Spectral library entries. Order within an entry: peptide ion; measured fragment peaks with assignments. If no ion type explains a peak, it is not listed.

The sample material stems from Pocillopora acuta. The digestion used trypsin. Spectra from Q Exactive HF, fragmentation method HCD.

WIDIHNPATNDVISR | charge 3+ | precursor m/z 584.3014
[159.091:64] <immonium W>
[173.129:12] <int. IS-CO>
[175.119:25] <y1>
[201.123:22] <int. IS>
[229.118:8] <int. ID>
[251.150:12] <int. IH>
[252.108:27] <int. HN>
[262.150:16] <y2>
[272.175:68] <a2>
[365.190:10] <int. IHN>
[366.177:25] <int. DIH>
[375.235:31] <y3>
[381.681:23] <b6-NH3++>
[430.203:10] <b7-NH3++>
[474.304:34] <y4>
[479.264:10] <int. IDIH>
[480.217:22] <int. DIHN>
[486.756:14] <y9++>
[589.331:23] <y5>
[612.309:12] <y11++>
[703.373:38] <y6>
[726.361:9] <y13++>
[762.360:29] <b6-NH3>
[779.382:12] <b6>
[782.905:8] <y14++>
[804.421:77] <y7>
[875.457:15] <y8>
[954.495:11] <y9-H2O>
[955.495:11] <y9-H2O M+1>
[972.510:100] <y9>
[1069.533:8] <y10-NH3>
[1086.555:27] <y10>
Chance of being right: 99%

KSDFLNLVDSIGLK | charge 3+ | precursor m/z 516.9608
[120.081:39] <immonium F>
[129.102:34] <y1-H2O>
[130.087:9] <y1-NH3>
[143.118:4] <int. IG-CO>
[147.113:21] <y1>
[159.113:4] <y3++>
[171.113:4] <int. IG>
[173.129:6] <int. SI-CO>
[183.113:7] <int. SI-H2O>
[200.139:9] <int. LN-CO>
[201.123:11] <int. SI>
[228.134:7] <int. LN>
[258.145:4] <int. SIG>
[260.196:10] <y2>
[317.218:29] <y3>
[331.161:4] <b3>
[350.134:5] <int. SDF>
[373.171:16] <int. DSIG>
[430.303:9] <y4>
[460.218:4] <b4-H2O>
[478.229:32] <b4>
[573.309:4] <b5-H2O>
[591.315:21] <b5>
[614.351:5] <y6-H2O>
[632.361:100] <y6>
[688.330:29] <b6-NH3>
[705.357:40] <b6>
[731.430:52] <y7>
[790.441:6] <a7>
[801.409:10] <b7-NH3>
[818.440:24] <b7>
[844.512:9] <y8>
[958.548:4] <y9>
Chance of being right: 99%